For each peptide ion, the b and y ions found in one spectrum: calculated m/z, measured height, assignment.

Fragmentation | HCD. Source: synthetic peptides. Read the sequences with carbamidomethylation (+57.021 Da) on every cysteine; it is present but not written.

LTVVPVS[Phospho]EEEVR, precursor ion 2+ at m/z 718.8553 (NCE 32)
  m/z = 1222.572; I = 50; annotation = y10
  m/z = 1123.503; I = 120; annotation = y9
  m/z = 1024.435; I = 889; annotation = y8
  m/z = 828.313; I = 150; annotation = y6
  m/z = 661.315; I = 130; annotation = y5
  m/z = 562.255; I = 160; annotation = y9++
  m/z = 532.273; I = 100; annotation = y4
  m/z = 512.721; I = 999; annotation = y8++
  m/z = 413.276; I = 100; annotation = b4
  m/z = 403.230; I = 70; annotation = y3
  m/z = 314.207; I = 330; annotation = b3
  m/z = 274.187; I = 180; annotation = y2
  m/z = 215.139; I = 470; annotation = b2
  m/z = 175.119; I = 170; annotation = y1

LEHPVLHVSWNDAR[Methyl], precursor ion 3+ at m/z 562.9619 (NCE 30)
  m/z = 1307.686; I = 20; annotation = y11
  m/z = 1210.633; I = 30; annotation = y10
  m/z = 1111.564; I = 70; annotation = y9
  m/z = 1012.557; I = 10; annotation = b9
  m/z = 998.480; I = 130; annotation = y8
  m/z = 861.421; I = 390; annotation = y7
  m/z = 826.457; I = 160; annotation = b7
  m/z = 762.353; I = 999; annotation = y6
  m/z = 722.876; I = 140; annotation = y12++
  m/z = 714.357; I = 170; annotation = b12++
  m/z = 689.398; I = 240; annotation = b6
  m/z = 675.321; I = 280; annotation = y5
  m/z = 654.346; I = 919; annotation = y11++
  m/z = 605.820; I = 50; annotation = y10++
  m/z = 576.314; I = 60; annotation = b5
  m/z = 556.286; I = 130; annotation = y9++
  m/z = 506.782; I = 60; annotation = b9++
  m/z = 499.744; I = 150; annotation = y8++
  m/z = 489.242; I = 150; annotation = y4
  m/z = 463.266; I = 80; annotation = b8++
  m/z = 413.732; I = 380; annotation = b7++
  m/z = 381.680; I = 10; annotation = y6++
  m/z = 380.193; I = 380; annotation = b3
  m/z = 375.199; I = 40; annotation = y3
  m/z = 260.172; I = 609; annotation = y2
  m/z = 243.134; I = 90; annotation = b2
  m/z = 189.135; I = 60; annotation = y1

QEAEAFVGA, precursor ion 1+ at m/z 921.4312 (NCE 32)
  m/z = 775.362; I = 102; annotation = b7
  m/z = 676.294; I = 346; annotation = b6
  m/z = 529.225; I = 615; annotation = b5
  m/z = 458.188; I = 512; annotation = b4
  m/z = 329.146; I = 807; annotation = b3
  m/z = 258.108; I = 999; annotation = b2
  m/z = 246.145; I = 90; annotation = y3
  m/z = 147.076; I = 51; annotation = y2

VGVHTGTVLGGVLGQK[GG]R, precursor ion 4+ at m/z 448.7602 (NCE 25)
  m/z = 1077.605; I = 20; annotation = b12
  m/z = 978.537; I = 260; annotation = b11
  m/z = 928.532; I = 60; annotation = y8
  m/z = 921.515; I = 20; annotation = b10
  m/z = 871.511; I = 20; annotation = y7
  m/z = 864.494; I = 40; annotation = b9
  m/z = 814.489; I = 30; annotation = y6
  m/z = 751.410; I = 410; annotation = b8
  m/z = 715.421; I = 440; annotation = y5
  m/z = 700.404; I = 10; annotation = y13++
  m/z = 652.341; I = 280; annotation = b7
  m/z = 621.370; I = 10; annotation = y11++
  m/z = 602.337; I = 999; annotation = y4
  m/z = 570.846; I = 10; annotation = y10++
  m/z = 564.988; I = 90; annotation = y16+++
  m/z = 551.294; I = 20; annotation = b6
  m/z = 545.981; I = 30; annotation = y15+++
  m/z = 545.315; I = 190; annotation = y3
  m/z = 539.306; I = 30; annotation = b12++
  m/z = 521.312; I = 240; annotation = y9++
  m/z = 512.958; I = 20; annotation = y14+++
  m/z = 494.272; I = 20; annotation = b5
  m/z = 489.772; I = 140; annotation = b11++
  m/z = 464.770; I = 350; annotation = y8++
  m/z = 461.261; I = 60; annotation = b10++
  m/z = 436.259; I = 120; annotation = y7++
  m/z = 432.751; I = 30; annotation = b9++
  m/z = 417.257; I = 80; annotation = y2
  m/z = 407.748; I = 90; annotation = y6++
  m/z = 393.224; I = 30; annotation = b4
  m/z = 376.208; I = 30; annotation = b8++
  m/z = 358.214; I = 360; annotation = y5++
  m/z = 347.877; I = 80; annotation = y9+++
  m/z = 326.674; I = 20; annotation = b7++
  m/z = 301.672; I = 70; annotation = y4++
  m/z = 273.161; I = 30; annotation = y3++
  m/z = 175.119; I = 40; annotation = y1
  m/z = 157.097; I = 20; annotation = b2

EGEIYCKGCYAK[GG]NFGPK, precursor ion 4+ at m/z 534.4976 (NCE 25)
  m/z = 875.473; I = 30; annotation = y7
  m/z = 853.893; I = 90; annotation = y13++
  m/z = 804.436; I = 60; annotation = y6
  m/z = 772.361; I = 140; annotation = y12++
  m/z = 692.346; I = 100; annotation = y11++
  m/z = 650.306; I = 10; annotation = y15+++
  m/z = 628.298; I = 50; annotation = y10++
  m/z = 607.292; I = 150; annotation = y14+++
  m/z = 599.787; I = 20; annotation = y9++
  m/z = 569.597; I = 999; annotation = y13+++
  m/z = 562.298; I = 80; annotation = y5
  m/z = 519.772; I = 40; annotation = y8++
  m/z = 515.243; I = 260; annotation = y12+++
  m/z = 461.899; I = 20; annotation = y11+++
  m/z = 448.255; I = 40; annotation = y4
  m/z = 438.240; I = 30; annotation = y7++
  m/z = 402.722; I = 30; annotation = y6++
  m/z = 316.114; I = 10; annotation = b3
  m/z = 301.187; I = 40; annotation = y3
  m/z = 244.166; I = 20; annotation = y2
  m/z = 187.071; I = 20; annotation = b2
  m/z = 147.113; I = 20; annotation = y1